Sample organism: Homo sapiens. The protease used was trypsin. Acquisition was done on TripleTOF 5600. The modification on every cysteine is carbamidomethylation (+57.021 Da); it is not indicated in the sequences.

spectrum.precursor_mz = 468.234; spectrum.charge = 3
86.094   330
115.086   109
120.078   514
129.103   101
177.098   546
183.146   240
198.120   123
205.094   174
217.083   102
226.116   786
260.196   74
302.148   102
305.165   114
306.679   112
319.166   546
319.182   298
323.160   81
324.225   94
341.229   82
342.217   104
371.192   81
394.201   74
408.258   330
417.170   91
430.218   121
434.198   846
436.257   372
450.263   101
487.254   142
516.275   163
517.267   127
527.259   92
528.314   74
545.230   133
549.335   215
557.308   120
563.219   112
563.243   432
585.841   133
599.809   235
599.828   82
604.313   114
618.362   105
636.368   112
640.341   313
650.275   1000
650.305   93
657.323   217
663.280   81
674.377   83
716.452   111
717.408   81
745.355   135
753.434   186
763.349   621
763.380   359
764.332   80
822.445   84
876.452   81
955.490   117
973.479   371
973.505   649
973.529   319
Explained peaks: 86.094: immonium L/I; 120.078: immonium F; 205.094: b2; 217.083: int. SE; 226.116: int. PQ; 302.148: b3; 319.166: y3; 324.225: int. PIL; 417.170: y4-NH3; 430.218: y8-NH3 2+; 434.198: y4; 436.257: int. PQPI; 487.254: y9 2+; 527.259: b5; 545.230: y5-H2O; 549.335: int. PQPIL; 563.243: y5; 599.809: y11 2+; 636.368: int. PQPILS; 640.341: b6; 650.275: y6; 745.355: y7-H2O; 753.434: b7; 763.349: y7; 822.445: b8-H2O; 876.452: y8; 955.490: y9-H2O; 973.505: y9
Match: GFPQPILSEDGSR (0.99)
Mods: none; Molecular formula: C61H95N17O21; Theoretical neutral mass: 1401.6888 Da; Intensity explained: 62%; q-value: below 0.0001; Neutral mass: 1401.680 Da; Residues whose order the peaks leave open: G1-F2, G11-R13